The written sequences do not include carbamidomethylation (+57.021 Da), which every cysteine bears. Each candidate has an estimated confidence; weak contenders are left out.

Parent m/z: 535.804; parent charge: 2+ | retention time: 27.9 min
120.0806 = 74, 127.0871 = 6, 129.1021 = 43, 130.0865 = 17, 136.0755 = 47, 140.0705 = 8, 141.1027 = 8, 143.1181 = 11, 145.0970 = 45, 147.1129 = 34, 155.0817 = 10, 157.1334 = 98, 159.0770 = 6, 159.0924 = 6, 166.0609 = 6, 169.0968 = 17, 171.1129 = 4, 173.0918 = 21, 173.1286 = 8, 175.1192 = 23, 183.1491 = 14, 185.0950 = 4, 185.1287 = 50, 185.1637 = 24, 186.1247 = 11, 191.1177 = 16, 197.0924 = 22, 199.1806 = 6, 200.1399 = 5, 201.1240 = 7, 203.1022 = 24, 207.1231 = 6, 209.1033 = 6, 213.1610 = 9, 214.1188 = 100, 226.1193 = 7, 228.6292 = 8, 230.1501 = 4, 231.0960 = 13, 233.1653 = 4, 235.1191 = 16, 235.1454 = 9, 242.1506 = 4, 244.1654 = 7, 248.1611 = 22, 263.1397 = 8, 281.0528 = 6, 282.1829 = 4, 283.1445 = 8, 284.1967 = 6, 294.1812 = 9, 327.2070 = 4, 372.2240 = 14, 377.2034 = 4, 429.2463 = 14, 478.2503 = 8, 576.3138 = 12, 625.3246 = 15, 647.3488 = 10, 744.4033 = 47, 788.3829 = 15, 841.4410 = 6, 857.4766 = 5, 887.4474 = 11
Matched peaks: 147.1129 (y1 +K); 372.2240 (y3 +PQ); 429.2463 (y4 +G); 576.3138 (y5 +F); 647.3488 (y6 +A); 744.4033 (y7 +P); 214.1188 (b2 +VN); 129.1021 (y1-H2O); 130.0865 (y1-NH3); 197.0924 (b2-NH3); 186.1247 (a2); 282.1829 (IPA internal); 120.0806 (imm F)
Peptide matches:
- VNIPAFGPQK: 0.99
Elemental formula: C50H79N13O13
Calculated monoisotopic mass: 1069.5920 Da
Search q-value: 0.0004
Order not fixed by the main ion series: V1-N2, P8-Q9

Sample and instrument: For digestion, trypsin was used. Instrument used: Q Exactive HF. Fragmentation used: HCD.